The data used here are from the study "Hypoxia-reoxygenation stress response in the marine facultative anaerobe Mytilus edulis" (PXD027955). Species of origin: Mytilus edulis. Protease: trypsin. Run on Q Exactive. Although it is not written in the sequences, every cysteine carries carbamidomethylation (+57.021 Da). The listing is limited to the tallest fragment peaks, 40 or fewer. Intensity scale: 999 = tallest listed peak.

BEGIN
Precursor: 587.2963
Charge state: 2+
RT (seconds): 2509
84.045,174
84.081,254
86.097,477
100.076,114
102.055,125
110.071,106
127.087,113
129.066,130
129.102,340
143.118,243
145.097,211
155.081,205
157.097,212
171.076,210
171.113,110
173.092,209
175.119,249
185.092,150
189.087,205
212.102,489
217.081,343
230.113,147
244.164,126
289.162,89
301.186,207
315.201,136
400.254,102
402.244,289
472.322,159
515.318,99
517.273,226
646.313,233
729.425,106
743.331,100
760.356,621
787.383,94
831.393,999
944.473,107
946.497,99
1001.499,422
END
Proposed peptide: ATGLANEDLNR [99%]
Modified residues: none; Calculated mass: 1172.5786 Da; Mass error: -0.4 ppm; Share of listed intensity explained: 63%; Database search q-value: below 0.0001; From protein: Uncharacterized protein (MEDL_10751, A0A8S3QKQ5); Protein's organism: Mytilus edulis
Annotated peaks: 175.119 (y1 +R), 289.162 (y2 +N), 402.244 (y3 +L), 517.273 (y4 +D), 646.313 (y5 +E), 760.356 (y6 +N), 831.393 (y7 +A), 944.473 (y8 +L), 1001.499 (y9 +G), 173.092 (b2 +AT), 230.113 (b3 +G), 743.331 (y6-NH3), 155.081 (b2-H2O), 212.102 (b3-H2O), 145.097 (a2), 143.118 (internal GL-CO), 171.113 (internal GL), 84.045 (immonium E-H2O), 86.097 (immonium L/I), 102.055 (immonium E)